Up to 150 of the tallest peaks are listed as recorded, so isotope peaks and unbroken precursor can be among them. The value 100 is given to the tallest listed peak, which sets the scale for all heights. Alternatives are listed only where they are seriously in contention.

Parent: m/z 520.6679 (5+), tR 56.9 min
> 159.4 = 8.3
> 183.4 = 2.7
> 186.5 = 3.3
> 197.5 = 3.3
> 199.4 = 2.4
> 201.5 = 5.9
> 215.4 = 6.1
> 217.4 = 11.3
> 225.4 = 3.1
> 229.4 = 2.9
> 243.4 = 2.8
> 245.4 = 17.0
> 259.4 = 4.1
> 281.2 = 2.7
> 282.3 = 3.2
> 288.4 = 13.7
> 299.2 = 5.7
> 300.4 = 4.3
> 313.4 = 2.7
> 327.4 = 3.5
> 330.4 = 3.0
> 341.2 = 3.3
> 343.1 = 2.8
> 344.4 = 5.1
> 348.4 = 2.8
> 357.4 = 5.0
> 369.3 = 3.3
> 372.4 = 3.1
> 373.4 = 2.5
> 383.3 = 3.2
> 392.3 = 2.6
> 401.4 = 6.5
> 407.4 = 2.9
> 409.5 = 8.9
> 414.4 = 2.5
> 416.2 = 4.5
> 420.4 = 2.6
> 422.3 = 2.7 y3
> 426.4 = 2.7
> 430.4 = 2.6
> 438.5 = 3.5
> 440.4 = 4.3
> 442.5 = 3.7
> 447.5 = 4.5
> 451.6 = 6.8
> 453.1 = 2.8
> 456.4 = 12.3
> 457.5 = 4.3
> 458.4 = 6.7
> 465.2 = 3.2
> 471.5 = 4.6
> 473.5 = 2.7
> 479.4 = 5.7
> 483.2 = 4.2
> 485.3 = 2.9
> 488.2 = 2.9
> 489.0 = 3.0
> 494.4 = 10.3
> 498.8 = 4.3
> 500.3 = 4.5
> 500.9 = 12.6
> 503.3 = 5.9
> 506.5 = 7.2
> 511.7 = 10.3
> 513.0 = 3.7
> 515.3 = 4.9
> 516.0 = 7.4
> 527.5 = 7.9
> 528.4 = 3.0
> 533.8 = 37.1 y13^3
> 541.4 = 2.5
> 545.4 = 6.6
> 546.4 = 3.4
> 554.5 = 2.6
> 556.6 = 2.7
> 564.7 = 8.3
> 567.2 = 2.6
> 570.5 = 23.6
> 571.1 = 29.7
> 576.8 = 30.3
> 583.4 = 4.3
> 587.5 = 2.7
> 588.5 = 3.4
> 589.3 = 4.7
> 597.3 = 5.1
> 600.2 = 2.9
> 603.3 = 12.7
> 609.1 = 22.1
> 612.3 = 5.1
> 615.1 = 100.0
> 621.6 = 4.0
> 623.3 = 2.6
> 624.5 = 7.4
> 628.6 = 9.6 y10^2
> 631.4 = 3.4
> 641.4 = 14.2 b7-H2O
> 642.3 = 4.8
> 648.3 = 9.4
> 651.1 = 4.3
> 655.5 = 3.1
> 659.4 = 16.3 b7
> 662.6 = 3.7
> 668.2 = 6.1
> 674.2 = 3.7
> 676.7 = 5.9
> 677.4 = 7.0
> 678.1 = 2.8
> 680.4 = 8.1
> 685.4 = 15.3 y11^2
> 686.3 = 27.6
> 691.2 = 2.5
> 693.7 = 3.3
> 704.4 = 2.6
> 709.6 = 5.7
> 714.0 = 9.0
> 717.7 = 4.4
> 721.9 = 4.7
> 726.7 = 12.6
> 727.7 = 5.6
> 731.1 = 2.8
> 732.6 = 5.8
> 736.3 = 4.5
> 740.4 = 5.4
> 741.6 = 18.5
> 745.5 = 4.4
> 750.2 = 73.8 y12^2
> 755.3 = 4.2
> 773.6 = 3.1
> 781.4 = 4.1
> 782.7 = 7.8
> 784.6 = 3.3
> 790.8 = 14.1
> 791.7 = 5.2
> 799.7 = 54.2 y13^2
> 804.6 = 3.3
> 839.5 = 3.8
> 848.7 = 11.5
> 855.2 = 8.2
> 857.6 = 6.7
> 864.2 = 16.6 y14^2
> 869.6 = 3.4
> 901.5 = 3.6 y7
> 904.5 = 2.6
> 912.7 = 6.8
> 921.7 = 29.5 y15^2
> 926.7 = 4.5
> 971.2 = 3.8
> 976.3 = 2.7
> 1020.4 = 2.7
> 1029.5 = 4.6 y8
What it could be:
- SAELGSNVDEVENLIKRHEGFQK 99%
Modified residues: none
Chemical formula: C111H179N33O39
Theoretical neutral mass: 2598.3038 Da
Share of listed intensity explained: 23%
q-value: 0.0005
Organism: Pogona vitticeps
Precursor neutral mass: 2598.303 Da
Stretches of unproven order: S1-N7, R17-G20, F21-K23

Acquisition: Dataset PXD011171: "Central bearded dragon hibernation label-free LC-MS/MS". The sample originates from Pogona vitticeps. Protease for the digest: trypsin. Instrument of acquisition: Orbitrap Fusion Lumos. Fragment m/z values are accurate only to about 0.5.